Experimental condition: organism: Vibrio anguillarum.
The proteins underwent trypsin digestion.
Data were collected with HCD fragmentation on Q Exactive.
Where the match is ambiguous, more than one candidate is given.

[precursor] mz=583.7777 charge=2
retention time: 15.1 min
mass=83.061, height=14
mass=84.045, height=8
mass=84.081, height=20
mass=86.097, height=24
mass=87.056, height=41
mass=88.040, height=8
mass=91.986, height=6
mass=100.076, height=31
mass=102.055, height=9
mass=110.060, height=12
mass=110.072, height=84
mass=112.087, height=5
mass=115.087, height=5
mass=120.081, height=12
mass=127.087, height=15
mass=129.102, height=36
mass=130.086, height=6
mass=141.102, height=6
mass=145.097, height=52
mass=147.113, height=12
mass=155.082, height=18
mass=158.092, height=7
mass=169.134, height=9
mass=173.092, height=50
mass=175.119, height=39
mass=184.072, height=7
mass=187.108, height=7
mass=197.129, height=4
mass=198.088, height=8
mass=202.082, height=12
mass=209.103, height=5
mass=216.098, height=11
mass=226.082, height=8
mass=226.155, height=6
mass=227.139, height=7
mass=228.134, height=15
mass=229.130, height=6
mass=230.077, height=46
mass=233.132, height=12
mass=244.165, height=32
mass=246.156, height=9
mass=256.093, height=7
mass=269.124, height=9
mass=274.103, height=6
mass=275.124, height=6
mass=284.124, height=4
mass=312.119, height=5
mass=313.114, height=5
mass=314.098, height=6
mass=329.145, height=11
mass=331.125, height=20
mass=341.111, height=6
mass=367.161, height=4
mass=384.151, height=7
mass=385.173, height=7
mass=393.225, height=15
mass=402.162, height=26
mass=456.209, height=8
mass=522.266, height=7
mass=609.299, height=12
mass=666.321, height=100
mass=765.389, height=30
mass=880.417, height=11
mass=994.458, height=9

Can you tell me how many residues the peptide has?
Residues: 11.

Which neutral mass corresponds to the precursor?
From (m/z − 1.00728) × 2 we get 1165.541 Da.

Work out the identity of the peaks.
[(84.045, "E-H2O immonium"), (87.056, "N immonium"), (88.040, "D immonium"), (102.055, "E immonium"), (112.087, "R-NH3 immonium"), (120.081, "F immonium"), (145.097, "a2"), (155.082, "b2-H2O"), (158.092, "y1-NH3"), (173.092, "b2"), (175.119, "y1"), (198.088, "internal TN-H2O"), (202.082, "internal ND-CO"), (216.098, "internal TN"), (229.130, "y2-NH3"), (230.077, "internal ND"), (246.156, "y2"), (256.093, "internal GSE-H2O"), (269.124, "b3-H2O"), (274.103, "internal GSE"), (313.114, "internal TND-H2O"), (329.145, "internal NDV"), (331.125, "internal TND"), (384.151, "b4-H2O"), (393.225, "y3"), (402.162, "b4"), (522.266, "y4"), (609.299, "y5"), (666.321, "y6"), (765.389, "y7"), (880.417, "y8"), (994.458, "y9")]

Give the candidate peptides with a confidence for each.
ATNDVGSEFAR (firm)

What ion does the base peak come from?
m/z 666.321 = y6; the last 6 residues (GSEFAR), charge 1+.